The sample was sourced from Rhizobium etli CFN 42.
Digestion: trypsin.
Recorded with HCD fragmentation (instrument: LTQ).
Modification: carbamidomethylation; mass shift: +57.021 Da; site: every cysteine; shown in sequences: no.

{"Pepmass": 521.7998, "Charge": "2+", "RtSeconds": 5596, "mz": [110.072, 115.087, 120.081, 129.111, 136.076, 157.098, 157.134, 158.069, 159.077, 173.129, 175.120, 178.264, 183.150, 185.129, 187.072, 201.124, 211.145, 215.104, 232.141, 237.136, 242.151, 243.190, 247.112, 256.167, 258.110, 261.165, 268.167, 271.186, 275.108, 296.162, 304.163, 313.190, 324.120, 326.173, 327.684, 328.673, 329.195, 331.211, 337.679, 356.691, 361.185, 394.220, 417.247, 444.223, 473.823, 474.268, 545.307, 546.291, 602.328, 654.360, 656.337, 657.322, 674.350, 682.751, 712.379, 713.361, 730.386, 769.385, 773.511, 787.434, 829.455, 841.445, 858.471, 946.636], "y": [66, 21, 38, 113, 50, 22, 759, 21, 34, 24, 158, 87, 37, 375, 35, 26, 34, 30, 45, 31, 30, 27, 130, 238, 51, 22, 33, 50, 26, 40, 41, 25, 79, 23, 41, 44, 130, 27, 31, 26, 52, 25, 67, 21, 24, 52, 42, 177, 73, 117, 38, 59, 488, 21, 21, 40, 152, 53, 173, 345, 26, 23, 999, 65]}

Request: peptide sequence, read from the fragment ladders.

The precursor, m/z 521.7998 with charge state 2+, has neutral mass 1041.585 Da.

Take water plus a proton (19.018) as the start and read the y series from the C-terminus:
y1 175.120: +156.102 = R
y2 304.163: +129.043 = E
y3 417.247: +113.084 = L/I
y4 546.291: +129.044 = E
y5 674.350: +128.059 = Q
y6 787.434: +113.084 = L/I
y7 858.471: +71.037 = A
Going from the last y ion to the whole peptide (MH+): 184.12 = a mass that would fit A + L/I

b ladder from the N-terminus, baseline proton = 1.007:
b2 185.129: +184.122 = a mass that would fit A + L/I
b3 256.167: +71.038 = A

Partial sequence: (184.122 Da)ALQELER. Any L could be I.

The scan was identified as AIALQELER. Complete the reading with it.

Gap 184.122 -> AI (184.121)
The peptide's calculated mass is 1041.582 Da.

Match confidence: 0.99
Fragment assignments:
a_2 157.134
y_1 175.120
b_2 185.129
LQ internal 242.151
b_3 256.167
QE internal 258.110
y_2 304.163
ALQ internal 313.190
y_5-H2O++ 328.673
y_5++ 337.679
y_6++ 394.220
y_3 417.247
y_4 546.291
y_5-H2O 656.337
y_5-NH3 657.322
y_5 674.350
y_6 787.434
y_7-NH3 841.445
y_7 858.471